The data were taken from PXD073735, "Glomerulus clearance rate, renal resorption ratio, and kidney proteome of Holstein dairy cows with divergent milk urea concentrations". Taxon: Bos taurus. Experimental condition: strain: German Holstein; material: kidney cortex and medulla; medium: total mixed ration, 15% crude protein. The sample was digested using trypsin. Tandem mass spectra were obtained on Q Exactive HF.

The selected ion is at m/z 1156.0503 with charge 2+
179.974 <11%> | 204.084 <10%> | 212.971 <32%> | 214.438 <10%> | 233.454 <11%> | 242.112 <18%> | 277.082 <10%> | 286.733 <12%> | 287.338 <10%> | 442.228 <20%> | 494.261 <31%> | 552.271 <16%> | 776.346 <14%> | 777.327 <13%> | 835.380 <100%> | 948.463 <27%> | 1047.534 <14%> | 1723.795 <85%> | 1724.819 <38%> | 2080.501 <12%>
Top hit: TSASLQPETGEYVLPDEPYSK
Match confidence: highly likely
Theoretical neutral mass: 2310.0903 Da
Precursor error: -1.9 ppm
Cleavages seen: 5 of 20
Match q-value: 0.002
Source protein: Chloride intracellular channel protein 5 (CLIC5, P35526)
Location: 70-90
Protein's organism: Bos taurus
Neutral mass: 2310.086 Da
Interpreted peaks: y4 at 494.261 | y7 at 835.380 | y8 at 948.463 | y9 at 1047.534 | y15 at 1723.795 | b3-H2O at 242.112 | b5-H2O at 442.228